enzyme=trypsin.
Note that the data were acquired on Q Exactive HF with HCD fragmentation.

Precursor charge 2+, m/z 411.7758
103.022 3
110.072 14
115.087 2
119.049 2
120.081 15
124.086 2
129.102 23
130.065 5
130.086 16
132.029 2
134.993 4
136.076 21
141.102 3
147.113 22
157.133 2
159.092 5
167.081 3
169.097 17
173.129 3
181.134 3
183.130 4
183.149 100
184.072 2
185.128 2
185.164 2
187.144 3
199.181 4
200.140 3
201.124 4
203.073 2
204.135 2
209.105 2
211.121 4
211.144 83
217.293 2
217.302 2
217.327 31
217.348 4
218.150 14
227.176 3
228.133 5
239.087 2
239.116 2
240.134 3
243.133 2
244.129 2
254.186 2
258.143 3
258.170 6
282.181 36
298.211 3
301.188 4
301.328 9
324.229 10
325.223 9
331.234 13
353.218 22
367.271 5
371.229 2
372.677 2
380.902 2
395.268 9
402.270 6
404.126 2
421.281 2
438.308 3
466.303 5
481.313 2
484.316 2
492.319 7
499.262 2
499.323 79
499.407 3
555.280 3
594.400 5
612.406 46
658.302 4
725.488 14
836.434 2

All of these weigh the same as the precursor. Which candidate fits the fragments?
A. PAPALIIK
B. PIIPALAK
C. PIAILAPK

Answer: B

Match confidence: 0.99
Fragment assignments: 147.113: y1, 218.150: y2, 331.234: y3, 402.270: y4, 499.323: y5, 612.406: y6, 725.488: y7, 211.144: b2, 324.229: b3, 421.281: b4, 492.319: b5, 129.102: y1-H2O, 130.086: y1-NH3, 200.140: y2-H2O, 201.124: y2-NH3, 183.149: a2, 141.102: PA-CO internal, 157.133: AL-CO internal, 169.097: PA internal, 185.128: AL internal, 199.181: II-CO internal, 227.176: II internal, 282.181: IPA internal, 353.218: PALA internal, 395.268: IIPA internal